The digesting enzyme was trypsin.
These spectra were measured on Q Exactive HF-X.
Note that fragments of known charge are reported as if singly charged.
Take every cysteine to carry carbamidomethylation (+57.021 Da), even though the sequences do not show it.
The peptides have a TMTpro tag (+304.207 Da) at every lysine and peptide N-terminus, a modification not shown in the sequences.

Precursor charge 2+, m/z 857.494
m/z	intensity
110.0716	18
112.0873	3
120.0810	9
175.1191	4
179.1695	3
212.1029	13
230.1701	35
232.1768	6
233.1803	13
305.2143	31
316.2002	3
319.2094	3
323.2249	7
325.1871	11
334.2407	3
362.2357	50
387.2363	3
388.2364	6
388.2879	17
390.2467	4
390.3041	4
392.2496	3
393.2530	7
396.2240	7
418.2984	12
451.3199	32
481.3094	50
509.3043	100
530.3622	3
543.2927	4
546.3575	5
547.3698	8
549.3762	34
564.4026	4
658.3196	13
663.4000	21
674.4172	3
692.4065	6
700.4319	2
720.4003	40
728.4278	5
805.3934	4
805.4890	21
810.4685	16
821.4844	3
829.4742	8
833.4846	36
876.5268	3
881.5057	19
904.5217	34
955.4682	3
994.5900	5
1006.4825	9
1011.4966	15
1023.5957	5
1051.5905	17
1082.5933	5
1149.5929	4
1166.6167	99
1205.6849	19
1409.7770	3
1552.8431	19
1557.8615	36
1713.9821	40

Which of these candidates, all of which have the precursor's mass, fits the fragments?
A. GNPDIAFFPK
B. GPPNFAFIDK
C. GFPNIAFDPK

Choice C, GFPNIAFDPK. Match counts for b and y ions: 3 for A, 2 for B and 13 for C.

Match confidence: 0.99
Assignments:
120.0810 → imm. F
212.1029 → int. PN
305.2143 → intact tag
325.1871 → int. PNI
334.2407 → a1
362.2357 → b1
396.2240 → int. PNIA
451.3199 → y1
481.3094 → a2
509.3043 → b2
530.3622 → y2-H2O
543.2927 → int. PNIAF
658.3196 → int. PNIAFD
663.4000 → y3
692.4065 → a4
720.4003 → b4
805.4890 → a5
810.4685 → y4
833.4846 → b5
876.5268 → a6
881.5057 → y5
904.5217 → b6
994.5900 → y6
1023.5957 → a7
1051.5905 → b7
1149.5929 → b8-NH3
1166.6167 → b8
1205.6849 → y8
1713.9821 → precursor